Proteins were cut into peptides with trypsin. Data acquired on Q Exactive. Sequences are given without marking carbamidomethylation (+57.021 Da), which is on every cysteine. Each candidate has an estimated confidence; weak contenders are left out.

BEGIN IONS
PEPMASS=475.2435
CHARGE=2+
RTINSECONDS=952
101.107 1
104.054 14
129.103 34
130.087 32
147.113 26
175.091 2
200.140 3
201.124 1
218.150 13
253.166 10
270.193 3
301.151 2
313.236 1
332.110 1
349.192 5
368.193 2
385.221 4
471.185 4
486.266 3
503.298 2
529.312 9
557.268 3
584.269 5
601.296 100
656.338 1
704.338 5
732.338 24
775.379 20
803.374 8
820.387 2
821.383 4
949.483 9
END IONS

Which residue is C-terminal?
Lysine, i.e. K.

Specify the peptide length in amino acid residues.
Number of residues: 8.

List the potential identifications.
#1 IRDTDMAK | 0.99

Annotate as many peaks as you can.
147.113 (y1); 218.150 (y2); 349.192 (y3); 270.193 (b2); 385.221 (b3); 486.266 (b4); 601.296 (b5); 301.151 (b5(2+)); 732.338 (b6); 803.374 (b7); 129.103 (y1-18); 130.087 (y1-17); 200.140 (y2-18); 201.124 (y2-17); 253.166 (b2-17); 368.193 (b3-17); 584.269 (b5-17); 704.338 (a6); 775.379 (a7); 949.483 (p); 332.110 (int. DTD); 101.107 (immonium K); 104.054 (immonium M)

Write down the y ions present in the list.
y1, y2 and y3.

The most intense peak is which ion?
The m/z 601.296 peak is b5, meaning the first 5 residues (IRDTD), charge 1+.